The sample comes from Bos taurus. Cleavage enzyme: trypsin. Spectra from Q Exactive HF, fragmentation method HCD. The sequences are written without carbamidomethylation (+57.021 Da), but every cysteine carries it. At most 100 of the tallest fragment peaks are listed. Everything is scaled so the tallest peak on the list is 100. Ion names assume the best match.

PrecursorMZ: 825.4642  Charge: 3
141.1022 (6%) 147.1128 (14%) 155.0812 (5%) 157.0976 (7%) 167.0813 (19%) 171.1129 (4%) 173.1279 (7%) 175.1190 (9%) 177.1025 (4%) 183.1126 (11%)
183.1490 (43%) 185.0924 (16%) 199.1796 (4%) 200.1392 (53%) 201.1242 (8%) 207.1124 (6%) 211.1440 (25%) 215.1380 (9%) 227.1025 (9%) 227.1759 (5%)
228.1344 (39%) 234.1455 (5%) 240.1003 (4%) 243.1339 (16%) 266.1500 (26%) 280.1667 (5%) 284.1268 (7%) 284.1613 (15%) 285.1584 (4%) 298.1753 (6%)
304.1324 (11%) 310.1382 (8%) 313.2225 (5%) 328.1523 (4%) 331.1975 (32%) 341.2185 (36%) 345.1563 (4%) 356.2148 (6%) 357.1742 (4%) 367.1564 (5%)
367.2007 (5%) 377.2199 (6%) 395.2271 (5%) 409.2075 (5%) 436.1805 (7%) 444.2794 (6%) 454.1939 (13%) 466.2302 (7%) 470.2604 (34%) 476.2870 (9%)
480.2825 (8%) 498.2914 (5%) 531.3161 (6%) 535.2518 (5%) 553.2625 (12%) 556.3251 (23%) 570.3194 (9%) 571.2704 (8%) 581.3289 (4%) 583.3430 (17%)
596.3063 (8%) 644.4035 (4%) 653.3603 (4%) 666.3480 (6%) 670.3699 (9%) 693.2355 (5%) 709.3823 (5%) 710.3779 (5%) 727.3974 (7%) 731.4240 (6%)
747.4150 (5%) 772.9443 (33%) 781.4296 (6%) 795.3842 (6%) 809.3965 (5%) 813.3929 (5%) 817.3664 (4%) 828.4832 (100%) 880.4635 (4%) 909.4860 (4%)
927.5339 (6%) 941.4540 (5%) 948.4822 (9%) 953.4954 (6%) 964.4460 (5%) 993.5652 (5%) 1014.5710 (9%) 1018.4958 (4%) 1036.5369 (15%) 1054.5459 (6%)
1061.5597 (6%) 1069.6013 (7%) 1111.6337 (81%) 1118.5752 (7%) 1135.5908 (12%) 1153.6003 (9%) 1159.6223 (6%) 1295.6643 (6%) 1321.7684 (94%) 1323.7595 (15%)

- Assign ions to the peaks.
  y1 +K	147.1128
y2 +S	234.1455
y3 +P	331.1975
y4 +L	444.2794
y5 +S	531.3161
y6 +I	644.4035
y7 +S	731.4240
y8 +P	828.4832
y9 +V	927.5339
y10 +S	1014.5710
y11 +P	1111.6337
y11++	556.3251
y13 +PL	1321.7684
b2 +NL	228.1344
b3 +L	341.2185
b4 +E	470.2604
b5 +I	583.3430
b6 +S	670.3699
b7 +G	727.3974
b9 +PE	953.4954
b10 +T	1054.5459
b11 +V	1153.6003
y3-H2O++	157.0976
b6-NH3	653.3603
b7-H2O	709.3823
b7-NH3	710.3779
b10-H2O	1036.5369
b11-H2O	1135.5908
a2	200.1392
a3	313.2225
int(GP)	155.0812
int(PS-H2O)	167.0813
int(IS-CO)	173.1279
int(IS-H2O)	183.1126
int(PL-CO)	183.1490
int(PS)	185.0924
int(LL-CO)	199.1796
int(IS)	201.1242
int(PL)	211.1440
int(LE-CO)	215.1380
int(PE)	227.1025
int(LL)	227.1759
int(LE)	243.1339
int(PSV-H2O)	266.1500
int(TVP-H2O)	280.1667
int(PSV)	284.1613
int(TVP)	298.1753
int(PET-H2O)	310.1382
int(PET)	328.1523
int(LLE)	356.2148
int(PLPS)	395.2271
int(PSISL)	498.2914
int(PSVPSI)	581.3289

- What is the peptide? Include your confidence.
  NLLEISGPETVPLPSVPSISLPSK - 99%